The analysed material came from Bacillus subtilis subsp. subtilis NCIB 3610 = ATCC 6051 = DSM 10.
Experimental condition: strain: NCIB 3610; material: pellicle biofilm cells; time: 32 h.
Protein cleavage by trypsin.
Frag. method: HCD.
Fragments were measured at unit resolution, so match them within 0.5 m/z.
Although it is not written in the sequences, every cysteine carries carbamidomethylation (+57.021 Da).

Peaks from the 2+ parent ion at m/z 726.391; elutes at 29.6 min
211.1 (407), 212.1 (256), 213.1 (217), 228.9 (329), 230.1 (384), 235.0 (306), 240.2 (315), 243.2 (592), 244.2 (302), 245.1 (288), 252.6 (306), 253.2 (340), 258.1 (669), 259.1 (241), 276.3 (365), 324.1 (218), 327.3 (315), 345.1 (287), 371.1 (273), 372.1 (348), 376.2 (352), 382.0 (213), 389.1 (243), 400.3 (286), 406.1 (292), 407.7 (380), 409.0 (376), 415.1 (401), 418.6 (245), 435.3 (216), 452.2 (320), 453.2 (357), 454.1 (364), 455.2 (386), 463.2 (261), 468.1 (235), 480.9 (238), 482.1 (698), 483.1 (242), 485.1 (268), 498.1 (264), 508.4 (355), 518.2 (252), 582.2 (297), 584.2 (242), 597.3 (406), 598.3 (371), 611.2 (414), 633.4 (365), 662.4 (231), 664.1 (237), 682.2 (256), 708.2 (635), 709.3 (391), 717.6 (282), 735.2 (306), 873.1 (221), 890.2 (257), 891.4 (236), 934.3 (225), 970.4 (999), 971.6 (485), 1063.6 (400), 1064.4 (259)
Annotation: 970.4 is y8, 482.1 is b4, 971.6 is y8+i, 1063.6 is b9, 230.1 is b2, 276.3 is y2, 345.1 is b3, 717.6 is precursor-H2O(2+), 371.1 is y3-H2O, 518.2 is y4, 389.1 is y3, 483.1 is b4+i, 934.3 is b8
Proposed sequence: TKDHPLIEELEK (very strong, 99%)
Modified residues: none | Cleavages seen: 6 of 11 | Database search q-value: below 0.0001 | Organism: Bacillus subtilis | Stretches of unproven order: T1-K2, P5-E8, E11-K12